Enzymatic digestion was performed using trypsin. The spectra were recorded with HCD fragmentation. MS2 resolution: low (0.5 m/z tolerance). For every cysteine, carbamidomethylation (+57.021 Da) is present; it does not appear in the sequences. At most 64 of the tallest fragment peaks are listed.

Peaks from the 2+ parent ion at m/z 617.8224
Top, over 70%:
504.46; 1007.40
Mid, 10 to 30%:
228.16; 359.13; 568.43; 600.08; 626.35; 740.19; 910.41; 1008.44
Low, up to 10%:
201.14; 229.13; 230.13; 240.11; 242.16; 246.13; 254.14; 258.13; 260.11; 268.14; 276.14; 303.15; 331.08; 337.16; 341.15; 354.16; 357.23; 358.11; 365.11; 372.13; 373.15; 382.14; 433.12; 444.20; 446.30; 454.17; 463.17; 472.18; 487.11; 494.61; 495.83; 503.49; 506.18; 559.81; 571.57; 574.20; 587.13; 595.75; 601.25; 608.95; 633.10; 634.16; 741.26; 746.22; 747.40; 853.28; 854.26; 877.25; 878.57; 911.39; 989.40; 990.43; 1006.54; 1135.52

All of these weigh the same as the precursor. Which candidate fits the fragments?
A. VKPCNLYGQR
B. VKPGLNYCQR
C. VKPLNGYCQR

Option B.

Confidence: 99%
Ions assigned: 228.16: b2+; 303.15: y2+; 354.16: a4+; 365.11: b4-NH3+; 382.14: b4+; 463.17: y3+; 504.46: y8++; 568.43: y9++; 626.35: y4+; 740.19: y5+; 741.26: y5+ iso1; 853.28: y6+; 854.26: y6+ iso1; 910.41: y7+; 911.39: y7+ iso1; 990.43: y8-NH3+; 1007.40: y8+; 1008.44: y8+ iso1; 1135.52: y9+